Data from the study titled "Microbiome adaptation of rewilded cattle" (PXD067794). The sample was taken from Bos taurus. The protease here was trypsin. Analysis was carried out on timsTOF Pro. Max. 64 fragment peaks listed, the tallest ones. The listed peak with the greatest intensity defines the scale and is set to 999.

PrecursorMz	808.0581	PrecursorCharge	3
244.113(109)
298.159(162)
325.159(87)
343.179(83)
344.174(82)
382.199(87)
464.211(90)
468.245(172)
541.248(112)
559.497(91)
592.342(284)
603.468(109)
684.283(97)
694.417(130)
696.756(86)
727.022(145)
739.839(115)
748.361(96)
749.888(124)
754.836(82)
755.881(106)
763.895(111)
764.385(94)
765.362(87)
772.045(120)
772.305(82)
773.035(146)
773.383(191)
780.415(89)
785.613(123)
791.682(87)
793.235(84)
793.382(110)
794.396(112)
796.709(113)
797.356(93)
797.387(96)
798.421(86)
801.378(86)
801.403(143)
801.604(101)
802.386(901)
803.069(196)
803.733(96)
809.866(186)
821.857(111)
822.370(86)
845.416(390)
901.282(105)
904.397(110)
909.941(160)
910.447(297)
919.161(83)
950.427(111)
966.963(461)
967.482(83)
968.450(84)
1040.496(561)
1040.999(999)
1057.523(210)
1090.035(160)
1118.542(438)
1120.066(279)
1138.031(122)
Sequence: WGVFNEYNNDQKFYLSNKR
Posterior probability: 99%
PTMs: none | Elemental formula: C111H156N30O32 | Monoisotopic mass: 2421.1502 Da | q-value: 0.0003 | Protein match: Calcium-activated chloride channel regulator 1 (CLCA1, F1MGZ5) | Protein positions: 163-181 | Taxon: Bos taurus | Observed mass: 2421.152 Da | Order taken from the database: N8-D10, Q11-F13, Y14-R19
Marked peaks:
- 1040.999: y16 2+ 13C
- 802.386: parent-NH3 3+
- 1040.496: y16 2+
- 966.963: y15 2+
- 1118.542: y18 2+
- 845.416: y13 2+
- 910.447: y14 2+ 13C
- 592.342: y9 2+
- 909.941: y14 2+
- 1090.035: y17 2+
- 727.022: y17 3+
- 763.895: y12 2+
- 821.857: b13 2+
- 244.113: b2
- 343.179: b3